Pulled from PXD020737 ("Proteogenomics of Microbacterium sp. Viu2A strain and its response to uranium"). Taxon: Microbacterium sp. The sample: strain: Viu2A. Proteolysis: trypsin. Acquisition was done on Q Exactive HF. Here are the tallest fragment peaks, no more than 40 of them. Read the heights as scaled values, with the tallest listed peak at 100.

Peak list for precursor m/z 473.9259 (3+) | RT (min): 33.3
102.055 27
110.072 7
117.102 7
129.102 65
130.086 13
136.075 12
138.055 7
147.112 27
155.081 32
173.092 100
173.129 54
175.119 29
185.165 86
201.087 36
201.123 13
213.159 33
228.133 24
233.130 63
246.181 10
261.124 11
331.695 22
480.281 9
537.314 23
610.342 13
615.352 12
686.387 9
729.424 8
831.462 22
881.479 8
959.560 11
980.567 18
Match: AEPYKTHLAYVK
Estimated confidence: 0.99
Modifications: none
Elemental formula: C67H102N16O18
Share of listed intensity explained: 43%
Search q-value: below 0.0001
Neutral mass: 1418.756 Da
Residues the ladder does not order: A1-E2, P3-Y4, T6-L8, A9-Y10
Explained peaks: 102.06 Imm-E | 110.07 Imm-H | 129.10 y1-H2O | 130.09 y1-NH3 | 136.08 Imm-Y | 147.11 y1 | 173.09 a2 | 201.09 b2 | 246.18 y2 | 480.28 y4 | 610.34 y10++ | 831.46 y7 | 959.56 y8